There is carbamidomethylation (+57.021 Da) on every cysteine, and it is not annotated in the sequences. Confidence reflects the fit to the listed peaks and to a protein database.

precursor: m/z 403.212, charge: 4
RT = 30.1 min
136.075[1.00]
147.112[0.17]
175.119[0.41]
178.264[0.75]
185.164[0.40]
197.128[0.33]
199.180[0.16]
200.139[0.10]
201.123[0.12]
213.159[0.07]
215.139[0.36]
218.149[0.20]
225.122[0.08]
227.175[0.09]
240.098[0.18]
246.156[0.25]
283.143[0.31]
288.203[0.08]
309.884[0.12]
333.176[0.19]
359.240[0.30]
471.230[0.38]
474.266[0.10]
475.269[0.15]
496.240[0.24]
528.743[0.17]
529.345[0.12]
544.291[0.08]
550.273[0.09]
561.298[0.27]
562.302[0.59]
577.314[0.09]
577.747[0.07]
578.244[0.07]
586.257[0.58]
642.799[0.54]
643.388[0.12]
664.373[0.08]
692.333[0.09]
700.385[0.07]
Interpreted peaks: [(175.119, "y1"), (471.230, "y7^2"), (528.743, "y8^2"), (586.257, "y9^2"), (642.799, "y10^2"), (692.333, "y11^2"), (227.175, "b2"), (577.747, "y9-NH3^2"), (199.180, "a2"), (578.244, "y9-NH3^2 isotope")]
Peptide candidates:
  ILVLDDTNHERER, 99%
Molecular formula: C67H112N22O24; Monoisotopic mass: 1608.8220 Da; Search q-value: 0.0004; Measured neutral mass: 1608.819 Da

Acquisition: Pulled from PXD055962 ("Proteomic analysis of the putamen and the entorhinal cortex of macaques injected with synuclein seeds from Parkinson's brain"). The sample: organism: Papio (baboon). The digestion used trypsin. Peptides were fragmented with HCD and the spectra were recorded on Orbitrap Fusion Lumos.